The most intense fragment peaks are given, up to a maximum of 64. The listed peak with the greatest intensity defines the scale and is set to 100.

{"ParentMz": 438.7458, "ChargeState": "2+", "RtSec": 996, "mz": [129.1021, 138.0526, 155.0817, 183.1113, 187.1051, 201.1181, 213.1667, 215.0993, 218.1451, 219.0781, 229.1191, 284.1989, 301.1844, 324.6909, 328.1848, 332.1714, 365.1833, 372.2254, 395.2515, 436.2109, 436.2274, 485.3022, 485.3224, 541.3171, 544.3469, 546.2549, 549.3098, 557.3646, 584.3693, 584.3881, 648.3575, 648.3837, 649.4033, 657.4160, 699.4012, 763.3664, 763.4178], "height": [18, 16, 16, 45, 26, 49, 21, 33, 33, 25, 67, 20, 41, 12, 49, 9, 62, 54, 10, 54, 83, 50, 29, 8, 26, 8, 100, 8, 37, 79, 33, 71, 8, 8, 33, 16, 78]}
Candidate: LDVLAM(+15.99)AK, 0.99
PTMs: oxidation on M6 | Molecular formula: C38H69N9O12S | Theoretical neutral mass: 875.4786 Da | Precursor error: -1.8 ppm | Intensity explained: 43% | Bond coverage: 4 of 7 | Precursor neutral mass: 875.477 Da | Stretches of unproven order: L1-D2, M6-K8
Ion assignments:
129.1021  y(1)-H2O
229.1191  b(2)
284.1989  internal VLA
324.6909  y(6)++
328.1848  b(3)
365.1833  y(3)
372.2254  y(4)-CH4SO
436.2274  y(4)
549.3098  y(5)
648.3837  y(6)
699.4012  y(7)-CH4SO

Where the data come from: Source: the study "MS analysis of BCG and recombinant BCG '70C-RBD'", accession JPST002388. Conditions of this sample: organism: Mycobacterium bovis BCG; medium: Sauton medium; extract: SDS-PAGE gel band, in-gel trypsin digest. Digested with trypsin. Note that the instrument was TripleTOF 5600.